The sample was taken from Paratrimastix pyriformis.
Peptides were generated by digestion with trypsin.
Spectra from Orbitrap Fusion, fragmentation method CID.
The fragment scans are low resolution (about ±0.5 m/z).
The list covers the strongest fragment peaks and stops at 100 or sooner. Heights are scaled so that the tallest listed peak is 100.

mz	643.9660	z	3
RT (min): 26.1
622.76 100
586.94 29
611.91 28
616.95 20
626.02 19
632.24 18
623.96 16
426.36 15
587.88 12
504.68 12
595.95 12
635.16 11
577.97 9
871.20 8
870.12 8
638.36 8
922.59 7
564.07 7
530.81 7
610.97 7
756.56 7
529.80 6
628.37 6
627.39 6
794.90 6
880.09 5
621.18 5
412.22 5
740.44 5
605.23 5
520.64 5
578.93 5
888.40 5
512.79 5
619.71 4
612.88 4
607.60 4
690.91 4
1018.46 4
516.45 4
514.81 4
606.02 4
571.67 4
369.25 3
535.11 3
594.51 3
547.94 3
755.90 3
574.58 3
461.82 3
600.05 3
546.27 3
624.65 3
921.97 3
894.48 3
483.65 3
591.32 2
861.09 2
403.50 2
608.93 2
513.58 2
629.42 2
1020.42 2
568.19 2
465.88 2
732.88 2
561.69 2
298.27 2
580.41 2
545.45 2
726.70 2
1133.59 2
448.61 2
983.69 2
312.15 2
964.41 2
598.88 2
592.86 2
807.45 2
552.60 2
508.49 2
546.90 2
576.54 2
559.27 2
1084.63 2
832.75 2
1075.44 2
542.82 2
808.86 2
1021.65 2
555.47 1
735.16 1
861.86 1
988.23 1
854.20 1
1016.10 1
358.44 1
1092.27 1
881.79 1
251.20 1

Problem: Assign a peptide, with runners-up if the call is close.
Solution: [TMT6plex]-QQHNNAHDGM[Oxidation]TFER
Chance of being right: 99%

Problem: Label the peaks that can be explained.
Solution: 426.36: b5++, 504.68: y8++, 740.44: b11++, 756.56: y6, 922.59: b6